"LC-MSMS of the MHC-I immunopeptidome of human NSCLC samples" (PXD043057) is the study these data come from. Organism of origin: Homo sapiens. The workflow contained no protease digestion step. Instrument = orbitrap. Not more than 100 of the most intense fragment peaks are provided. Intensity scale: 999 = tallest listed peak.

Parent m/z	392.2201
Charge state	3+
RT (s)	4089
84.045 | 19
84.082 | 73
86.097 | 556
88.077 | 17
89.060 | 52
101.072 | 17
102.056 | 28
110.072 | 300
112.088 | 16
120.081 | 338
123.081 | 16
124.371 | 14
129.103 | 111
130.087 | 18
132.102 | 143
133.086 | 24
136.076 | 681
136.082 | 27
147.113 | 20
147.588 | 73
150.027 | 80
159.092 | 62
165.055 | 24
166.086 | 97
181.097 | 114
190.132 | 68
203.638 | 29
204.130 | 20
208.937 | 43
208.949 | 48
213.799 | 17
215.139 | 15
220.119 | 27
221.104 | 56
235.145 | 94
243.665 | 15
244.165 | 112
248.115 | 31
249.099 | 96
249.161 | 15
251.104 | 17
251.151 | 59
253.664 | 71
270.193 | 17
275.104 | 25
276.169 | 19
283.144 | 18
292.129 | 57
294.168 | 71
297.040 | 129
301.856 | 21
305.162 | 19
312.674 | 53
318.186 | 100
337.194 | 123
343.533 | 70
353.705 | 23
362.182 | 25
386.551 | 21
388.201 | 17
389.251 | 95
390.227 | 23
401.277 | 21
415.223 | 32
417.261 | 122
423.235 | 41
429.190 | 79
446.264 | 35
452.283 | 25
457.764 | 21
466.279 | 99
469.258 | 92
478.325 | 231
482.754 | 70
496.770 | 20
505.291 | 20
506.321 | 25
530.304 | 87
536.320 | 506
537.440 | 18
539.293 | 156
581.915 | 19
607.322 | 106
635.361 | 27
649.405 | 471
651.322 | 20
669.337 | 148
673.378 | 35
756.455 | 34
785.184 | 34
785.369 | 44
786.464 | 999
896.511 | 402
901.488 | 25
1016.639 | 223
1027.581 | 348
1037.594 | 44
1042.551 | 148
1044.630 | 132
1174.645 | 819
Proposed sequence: HRIVEAFRF
Confidence: 0.99
Modifications: none; Formula: C55H83N17O12; Bond coverage: 7 of 8; Observed mass: 1173.638 Da; Order taken from the database: F7-R8
Explained peaks: 84.045 imm E-H2O | 86.097 imm L/I | 102.056 imm E | 110.072 imm H | 112.088 imm R-NH3 | 120.081 imm F | 147.588 b2++ | 166.086 y1 | 204.130 b3++ | 253.664 b4++ | 294.168 b2 | 305.162 y2-NH3 | 318.186 b5++ | 353.705 b6++ | 390.227 b3-NH3 | 469.258 y3 | 478.325 a4 | 505.291 b8++ | 506.321 b4 | 635.361 b5 | 651.322 y5-H2O | 669.337 y5 | 1037.594 y8 | 1174.645 precursor
Further peaks fit a co-eluting peptide: VYQHLFTRI/3 at m/z 392.89, with 132.102 y1 | 389.251 y3 | 536.320 y4 | 649.405 y5 | 786.464 y6